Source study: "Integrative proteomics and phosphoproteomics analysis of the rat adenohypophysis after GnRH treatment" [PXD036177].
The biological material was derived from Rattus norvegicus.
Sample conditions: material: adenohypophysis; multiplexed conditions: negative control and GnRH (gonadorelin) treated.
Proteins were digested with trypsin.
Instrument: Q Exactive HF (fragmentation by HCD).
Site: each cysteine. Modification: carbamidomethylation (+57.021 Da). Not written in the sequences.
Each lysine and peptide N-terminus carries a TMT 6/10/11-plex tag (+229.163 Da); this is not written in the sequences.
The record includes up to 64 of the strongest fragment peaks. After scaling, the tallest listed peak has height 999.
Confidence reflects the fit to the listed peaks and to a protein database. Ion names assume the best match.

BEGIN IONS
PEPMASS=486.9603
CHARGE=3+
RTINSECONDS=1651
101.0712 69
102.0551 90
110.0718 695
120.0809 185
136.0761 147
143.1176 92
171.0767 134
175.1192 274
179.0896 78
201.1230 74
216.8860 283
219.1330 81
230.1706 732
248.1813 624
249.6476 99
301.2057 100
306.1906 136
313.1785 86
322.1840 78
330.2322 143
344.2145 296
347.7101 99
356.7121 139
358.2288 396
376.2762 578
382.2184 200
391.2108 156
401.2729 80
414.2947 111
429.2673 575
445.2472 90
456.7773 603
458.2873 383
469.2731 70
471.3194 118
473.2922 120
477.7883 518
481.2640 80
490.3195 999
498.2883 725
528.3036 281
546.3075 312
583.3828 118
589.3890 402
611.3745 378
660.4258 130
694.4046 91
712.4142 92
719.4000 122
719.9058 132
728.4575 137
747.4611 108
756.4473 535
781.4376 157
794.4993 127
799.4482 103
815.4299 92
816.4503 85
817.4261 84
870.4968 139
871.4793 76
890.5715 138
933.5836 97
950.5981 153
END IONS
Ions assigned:
  490.3195 y2
  230.1706 intact tag
  498.2883 b3
  376.2762 y1
  589.3890 y3
  611.3745 b4
  344.2145 b1
  781.4376 b6-18
  870.4968 b7
  660.4258 y4
  473.2922 y2-17
  747.4611 y5
  799.4482 b6
  712.4142 b5
  694.4046 b5-18
  481.2640 b3-17
ID: NPGITSAVNK, very strong, 99%
Modifications: only the fixed ones
Molecular formula: C58[13C]8H113N15[15N]2O19
Monoisotopic mass: 1457.8608 Da
Precursor mass error: -1.2 ppm
Share of listed intensity explained: 35%
Bonds covered: 8 of 9
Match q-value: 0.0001
From protein: tRNA (guanine(37)-N1)-methyltransferase (Trmt5, A6HC55)
Residues: 222-231
Observed mass: 1457.859 Da
Stretches of unproven order: P2-G3